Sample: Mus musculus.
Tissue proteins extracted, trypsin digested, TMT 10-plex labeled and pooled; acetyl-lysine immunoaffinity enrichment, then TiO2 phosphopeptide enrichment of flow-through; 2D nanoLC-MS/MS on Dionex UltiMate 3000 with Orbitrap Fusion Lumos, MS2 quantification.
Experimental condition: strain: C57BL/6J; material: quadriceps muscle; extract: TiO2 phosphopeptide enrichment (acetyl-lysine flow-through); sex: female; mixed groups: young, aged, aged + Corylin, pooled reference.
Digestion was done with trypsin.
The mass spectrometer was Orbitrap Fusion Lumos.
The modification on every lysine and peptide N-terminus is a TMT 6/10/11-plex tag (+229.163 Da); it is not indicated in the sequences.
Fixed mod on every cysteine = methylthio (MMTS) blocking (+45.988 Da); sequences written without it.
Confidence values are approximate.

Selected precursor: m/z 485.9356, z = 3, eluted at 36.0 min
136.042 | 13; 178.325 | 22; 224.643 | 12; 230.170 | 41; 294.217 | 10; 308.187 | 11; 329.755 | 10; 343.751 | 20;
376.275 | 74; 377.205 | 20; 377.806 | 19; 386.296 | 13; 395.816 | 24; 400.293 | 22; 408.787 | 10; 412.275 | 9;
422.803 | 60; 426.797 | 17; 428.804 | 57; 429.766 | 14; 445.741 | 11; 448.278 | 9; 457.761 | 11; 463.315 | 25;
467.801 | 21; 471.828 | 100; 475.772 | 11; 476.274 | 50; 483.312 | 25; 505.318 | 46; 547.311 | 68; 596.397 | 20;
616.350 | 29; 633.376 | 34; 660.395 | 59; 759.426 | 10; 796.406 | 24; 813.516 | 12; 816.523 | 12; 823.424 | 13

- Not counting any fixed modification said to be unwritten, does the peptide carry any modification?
  The answer is yes: oxidation on M1 and dioxidation on M5.

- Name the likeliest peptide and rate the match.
  M(+15.99)VALM(+31.99)QEK (confidence 90%)

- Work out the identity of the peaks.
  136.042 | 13 unknown; 178.325 | 22 unknown; 224.643 | 12 unknown; 230.170 | 41 intact tag; 294.217 | 10 unknown; 308.187 | 11 y3-H2O++; 329.755 | 10 unknown; 343.751 | 20 unknown;
376.275 | 74 y1+; 377.205 | 20 b1+; 377.806 | 19 unknown; 386.296 | 13 unknown; 395.816 | 24 unknown; 400.293 | 22 unknown; 408.787 | 10 unknown; 412.275 | 9 b2-CH4SO+;
422.803 | 60 unknown; 426.797 | 17 unknown; 428.804 | 57 unknown; 429.766 | 14 unknown; 445.741 | 11 unknown; 448.278 | 9 a2+; 457.761 | 11 unknown; 463.315 | 25 unknown;
467.801 | 21 unknown; 471.828 | 100 unknown; 475.772 | 11 unknown; 476.274 | 50 b2+; 483.312 | 25 b3-CH4SO+; 505.318 | 46 y2+; 547.311 | 68 b3+; 596.397 | 20 b4-CH4SO+;
616.350 | 29 y3-NH3+; 633.376 | 34 y3+; 660.395 | 59 b4+; 759.426 | 10 b5-CH4SO+; 796.406 | 24 y4+; 813.516 | 12 unknown; 816.523 | 12 unknown; 823.424 | 13 b5+

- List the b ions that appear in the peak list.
  b1, b2, b3, b4 and b5.

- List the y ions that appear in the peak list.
  y1, y2, y3 and y4.

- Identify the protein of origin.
  Myosin-4 (Myh4, Q5SX39), residues 881 to 888; it is shared, with other genes numbering 1.